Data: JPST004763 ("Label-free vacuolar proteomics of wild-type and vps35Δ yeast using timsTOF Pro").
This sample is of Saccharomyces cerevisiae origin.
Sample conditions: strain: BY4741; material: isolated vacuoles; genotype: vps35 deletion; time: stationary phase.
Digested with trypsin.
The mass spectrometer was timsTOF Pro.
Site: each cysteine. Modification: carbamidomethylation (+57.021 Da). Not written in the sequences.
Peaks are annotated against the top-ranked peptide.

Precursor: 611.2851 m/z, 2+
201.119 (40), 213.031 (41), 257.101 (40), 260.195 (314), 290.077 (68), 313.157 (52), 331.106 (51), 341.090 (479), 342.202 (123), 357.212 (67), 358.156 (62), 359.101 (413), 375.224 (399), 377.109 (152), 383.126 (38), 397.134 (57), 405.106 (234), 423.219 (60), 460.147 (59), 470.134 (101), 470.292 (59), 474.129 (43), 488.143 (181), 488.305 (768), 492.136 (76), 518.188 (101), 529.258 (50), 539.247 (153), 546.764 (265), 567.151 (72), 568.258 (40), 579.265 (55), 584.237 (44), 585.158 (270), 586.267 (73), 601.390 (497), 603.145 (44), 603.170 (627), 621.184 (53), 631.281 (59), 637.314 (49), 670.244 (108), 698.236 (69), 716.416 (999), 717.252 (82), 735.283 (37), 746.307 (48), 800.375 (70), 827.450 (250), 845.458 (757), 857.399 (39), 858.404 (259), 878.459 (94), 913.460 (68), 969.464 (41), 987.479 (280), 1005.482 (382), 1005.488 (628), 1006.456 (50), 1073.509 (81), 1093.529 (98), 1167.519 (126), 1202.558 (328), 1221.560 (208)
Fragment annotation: 260.195 y2 | 375.224 y3 | 488.305 y4 | 601.390 y5 | 716.416 y6 | 845.458 y7 | 1005.488 y8 | 546.764 y9++ | 377.109 b3 | 621.184 b5 | 357.212 y3-H2O | 470.292 y4-H2O | 827.450 y7-H2O | 987.479 y8-H2O | 359.101 b3-H2O | 488.143 b4-H2O | 603.170 b5-H2O | 1221.560 p | 290.077 int CE | 342.202 int DIL | 405.106 int CED | 492.136 int SCED | 518.188 int CEDI
Suggested sequence: ESCEDILDLK, probability 99%
PTMs: only the fixed ones
Chemical formula: C50H84N12O21S
Calculated monoisotopic mass: 1220.5595 Da
Explained intensity: 65%
Bonds covered: 8 of 9
Order taken from the database: L9-K10